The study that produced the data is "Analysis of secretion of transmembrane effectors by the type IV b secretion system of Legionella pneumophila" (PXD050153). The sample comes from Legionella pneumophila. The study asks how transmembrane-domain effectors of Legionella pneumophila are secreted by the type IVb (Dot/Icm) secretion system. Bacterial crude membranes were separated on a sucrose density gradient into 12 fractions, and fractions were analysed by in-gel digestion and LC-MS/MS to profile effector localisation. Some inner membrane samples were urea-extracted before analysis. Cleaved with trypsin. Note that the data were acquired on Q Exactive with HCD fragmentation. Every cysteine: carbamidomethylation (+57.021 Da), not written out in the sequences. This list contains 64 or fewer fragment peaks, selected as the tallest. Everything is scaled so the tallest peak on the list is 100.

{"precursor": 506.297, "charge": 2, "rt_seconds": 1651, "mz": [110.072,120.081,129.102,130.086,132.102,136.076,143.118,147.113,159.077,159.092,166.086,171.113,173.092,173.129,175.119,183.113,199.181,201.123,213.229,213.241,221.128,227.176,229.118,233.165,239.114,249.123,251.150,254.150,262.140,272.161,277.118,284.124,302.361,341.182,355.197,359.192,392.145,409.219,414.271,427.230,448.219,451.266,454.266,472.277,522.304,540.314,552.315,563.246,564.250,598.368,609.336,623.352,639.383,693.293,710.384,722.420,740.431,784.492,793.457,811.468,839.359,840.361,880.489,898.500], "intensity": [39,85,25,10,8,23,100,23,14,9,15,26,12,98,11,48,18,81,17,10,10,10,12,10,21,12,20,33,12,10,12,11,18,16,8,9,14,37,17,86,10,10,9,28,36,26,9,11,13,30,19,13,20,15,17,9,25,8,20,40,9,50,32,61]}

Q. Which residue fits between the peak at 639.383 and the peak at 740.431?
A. With a residue mass of 101.048, threonine (T) matches the gap of 101.048.

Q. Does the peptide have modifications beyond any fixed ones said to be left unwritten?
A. Negative.

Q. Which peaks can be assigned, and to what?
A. 132.102 = y1, 427.230 = y4, 540.314 = y5, 639.383 = y6, 740.431 = y7, 811.468 = y8, 898.500 = y9, 201.123 = b2, 272.161 = b3, 472.277 = b5, 722.420 = b7, 880.489 = b9, 171.113 = y2-18, 409.219 = y4-18, 522.304 = y5-18, 793.457 = y8-18, 183.113 = b2-18, 254.150 = b3-18, 355.197 = b4-18, 454.266 = b5-18, 173.129 = a2, 159.077 = internal SA, 173.092 = internal AT, 239.114 = internal HT, 251.150 = internal IH, 359.192 = internal SATV, 451.266 = internal TVIH, 110.072 = imm(H)

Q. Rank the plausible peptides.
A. ISATVIHTGL 0.99

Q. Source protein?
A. Lpg0634 family Dot/Icm T4SS effector (O6C86_12840, A0AAP8XS98), residues 298 to 307 (other genes whose proteins hold it: 6).

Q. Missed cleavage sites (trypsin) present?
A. It has none.

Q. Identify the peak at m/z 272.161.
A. Peak m/z 272.161 -> b3: the first 3 residues (ISA), charge 1+.